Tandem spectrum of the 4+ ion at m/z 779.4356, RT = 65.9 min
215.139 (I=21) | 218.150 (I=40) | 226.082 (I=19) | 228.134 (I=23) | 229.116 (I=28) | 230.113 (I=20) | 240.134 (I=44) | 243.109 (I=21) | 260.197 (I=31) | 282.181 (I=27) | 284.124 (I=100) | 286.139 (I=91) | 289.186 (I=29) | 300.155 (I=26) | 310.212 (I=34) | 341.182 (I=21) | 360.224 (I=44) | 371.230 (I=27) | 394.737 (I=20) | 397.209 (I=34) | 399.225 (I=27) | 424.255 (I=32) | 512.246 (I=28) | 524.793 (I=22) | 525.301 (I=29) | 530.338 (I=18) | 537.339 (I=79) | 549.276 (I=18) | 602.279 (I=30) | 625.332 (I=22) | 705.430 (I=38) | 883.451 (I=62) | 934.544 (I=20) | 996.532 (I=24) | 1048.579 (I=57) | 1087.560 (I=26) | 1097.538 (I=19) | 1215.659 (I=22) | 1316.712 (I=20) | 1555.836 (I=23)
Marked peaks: y2 +AK 218.150 | y3 +A 289.186 | y4 +A 360.224 | y11 1087.560 | y12 +K 1215.659 | y13 +T 1316.712 | y16 +PAA 1555.836 | b3 +IPV 310.212 | b5 +IN 537.339 | b7 +PA 705.430 | b9 +TQ 934.544 | b10 +N 1048.579 | int PAA 240.134 | int IPA 282.181 | int IGD 286.139 | int PAAT 341.182 | int DIPA 397.209 | int IIGD 399.225 | int PVIN 424.255 | int PATQN 512.246 | int PATQNI 625.332
Ranked matches:
  IPVINPATQNIIGDIPAATKEDVDVAVAAAK [90%]
PTMs: none
Molecular formula: C138H232N36O45
Share of listed intensity explained: 58%
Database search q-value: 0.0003
Measured neutral mass: 3113.713 Da

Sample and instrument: Enzyme used for proteolysis: trypsin. The peptide ions were fragmented by HCD.